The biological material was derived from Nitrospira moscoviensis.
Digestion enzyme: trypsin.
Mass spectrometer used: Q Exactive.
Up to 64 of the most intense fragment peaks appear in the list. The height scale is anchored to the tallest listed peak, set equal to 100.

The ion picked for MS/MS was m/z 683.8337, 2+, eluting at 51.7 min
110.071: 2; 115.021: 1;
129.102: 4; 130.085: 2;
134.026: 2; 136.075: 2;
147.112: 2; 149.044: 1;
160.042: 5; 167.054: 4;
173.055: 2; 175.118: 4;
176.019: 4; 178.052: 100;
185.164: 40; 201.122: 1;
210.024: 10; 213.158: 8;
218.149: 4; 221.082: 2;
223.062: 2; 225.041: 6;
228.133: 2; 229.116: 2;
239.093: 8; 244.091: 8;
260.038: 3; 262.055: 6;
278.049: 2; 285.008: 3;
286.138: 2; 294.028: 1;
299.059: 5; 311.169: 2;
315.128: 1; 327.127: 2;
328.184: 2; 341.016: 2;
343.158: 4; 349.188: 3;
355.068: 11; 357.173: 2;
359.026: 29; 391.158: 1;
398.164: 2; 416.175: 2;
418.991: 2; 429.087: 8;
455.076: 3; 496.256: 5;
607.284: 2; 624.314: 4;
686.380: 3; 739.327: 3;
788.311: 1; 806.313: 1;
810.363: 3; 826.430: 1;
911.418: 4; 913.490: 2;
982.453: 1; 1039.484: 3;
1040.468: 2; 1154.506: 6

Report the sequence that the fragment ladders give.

The precursor ion (m/z 683.8337, charge 2+) has a neutral mass of 1365.653 Da.

y series, C-terminal end first, starting from the mass of water plus a proton (19.018):
y1 147.112: +128.094 = K
y2 218.149: +71.037 = A
y3 349.188: +131.039 = M
y4 496.256: +147.068 = F
y5 624.314: +128.058 = Q
y? 911.418: +287.104 = a gap that this step does not resolve
y? 982.453: +71.035 = A
y? 1039.484: +57.031 = G
y? 1154.506: +115.022 = D
Last y ion to MH+: 212.15 = a gap, perhaps L/I + V

In the b series, reading runs from the N-terminus and begins at a proton (1.007):
b2 213.158: +212.151 = a gap, perhaps L/I + V
b3 328.184: +115.026 = D

Reading, N- to C-terminus: {212.151}DGA{287.104}QFMAK (unresolved stretches are given as masses).

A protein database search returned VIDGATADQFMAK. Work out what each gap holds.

212.151 = VI (calculated 212.152)
287.104 = TAD (calculated 287.112)
Total: 1365.660 Da calculated, 1365.653 Da from the precursor.

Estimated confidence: near certain, 99%
Assignments: {"185.164": "a2", "244.091": "internal DGA", "213.158": "b2", "1154.506": "y11", "496.256": "y4", "911.418": "y8", "218.149": "y2", "129.102": "y1-18", "624.314": "y5", "1039.484": "y10", "349.188": "y3", "147.112": "y1", "286.138": "internal IDG", "416.175": "internal TADQ", "607.284": "y5-17", "357.173": "internal IDGA", "130.085": "y1-17", "328.184": "b3", "982.453": "y9", "201.122": "y2-17", "315.128": "internal ADQ", "391.158": "internal DQF"}